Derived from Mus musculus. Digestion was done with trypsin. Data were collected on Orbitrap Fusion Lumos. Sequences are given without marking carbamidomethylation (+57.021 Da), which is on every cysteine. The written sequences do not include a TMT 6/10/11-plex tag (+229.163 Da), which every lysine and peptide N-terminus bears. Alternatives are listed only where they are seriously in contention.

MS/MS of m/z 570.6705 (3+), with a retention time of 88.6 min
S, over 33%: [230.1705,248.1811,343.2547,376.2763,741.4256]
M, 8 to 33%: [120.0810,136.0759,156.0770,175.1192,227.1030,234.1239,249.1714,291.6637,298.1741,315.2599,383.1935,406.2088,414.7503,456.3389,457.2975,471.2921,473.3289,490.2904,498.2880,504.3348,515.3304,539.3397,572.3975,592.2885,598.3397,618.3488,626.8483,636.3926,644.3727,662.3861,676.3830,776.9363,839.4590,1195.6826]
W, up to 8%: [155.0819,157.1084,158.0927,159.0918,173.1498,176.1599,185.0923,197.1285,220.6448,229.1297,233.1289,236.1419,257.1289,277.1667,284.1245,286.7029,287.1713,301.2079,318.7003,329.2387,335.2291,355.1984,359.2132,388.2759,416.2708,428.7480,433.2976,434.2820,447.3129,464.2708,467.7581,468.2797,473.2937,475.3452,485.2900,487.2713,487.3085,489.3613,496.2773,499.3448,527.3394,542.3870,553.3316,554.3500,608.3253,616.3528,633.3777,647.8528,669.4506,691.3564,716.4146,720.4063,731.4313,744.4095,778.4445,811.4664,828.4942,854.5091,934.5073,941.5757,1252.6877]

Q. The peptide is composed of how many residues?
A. Number of residues: 13.

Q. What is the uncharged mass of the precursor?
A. 1708.990 Da, obtained as 3 × (m/z − 1.00728).

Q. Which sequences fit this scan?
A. ERPPFIPEGVIAR, 99%

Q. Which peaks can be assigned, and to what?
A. 230.17 (cleaved tag), 741.43 (y7), 175.12 (y1), 120.08 (imm. F), 626.85 (b9²⁺), 298.17 (b3-NH3²⁺), 498.29 (b2-NH3), 515.33 (y5), 598.34 (b8²⁺), 644.37 (y6), 676.38 (b10²⁺), 839.46 (b5-NH3), 383.19 (int. PEGV), 485.29 (b6²⁺), 284.12 (int. PEG), 428.75 (b5²⁺), 158.09 (y1-NH3), 854.51 (y8), 229.13 (y2-NH3), 359.21 (b1), 1252.69 (b9), 496.28 (int. PEGVI), 157.11 (y1-H2O)
Another precursor seems to contribute: DLTGQVPTPPVK, charge 3, m/z 570.68; its peaks: 376.28 (y1), 475.35 (y2), 572.40 (y3), 616.35 (b4), 669.45 (y4), 744.41 (b5)